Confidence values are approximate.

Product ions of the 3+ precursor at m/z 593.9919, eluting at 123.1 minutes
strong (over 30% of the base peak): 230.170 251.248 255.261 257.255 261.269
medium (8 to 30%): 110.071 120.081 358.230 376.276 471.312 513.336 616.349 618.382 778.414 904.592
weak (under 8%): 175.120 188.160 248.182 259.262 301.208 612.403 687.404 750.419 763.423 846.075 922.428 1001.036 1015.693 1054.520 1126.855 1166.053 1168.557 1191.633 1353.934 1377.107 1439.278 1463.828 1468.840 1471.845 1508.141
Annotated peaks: y1 376.28, y2 513.34, y3 612.40, b1 358.23, b2 471.31, b3 618.38, b4 778.41, b6 1054.52, b7 1168.56, a4 750.42, imm. H 110.07, imm. F 120.08, whole tag 230.17
Potential peptides:
  [TMT6plex]-QIFC[Carbamidomethyl]FENVHK[TMT6plex] - 0.99
Monoisotopic mass: 1778.9544 Da | Cleavages seen: 8 of 9 | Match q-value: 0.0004 | Protein's organism: Mytilus galloprovincialis | Measured neutral mass: 1778.954 Da

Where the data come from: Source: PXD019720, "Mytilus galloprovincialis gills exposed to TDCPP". Species sampled: Mytilus galloprovincialis. The sample was digested using trypsin. The experiment used LTQ Orbitrap Elite as its mass spectrometer.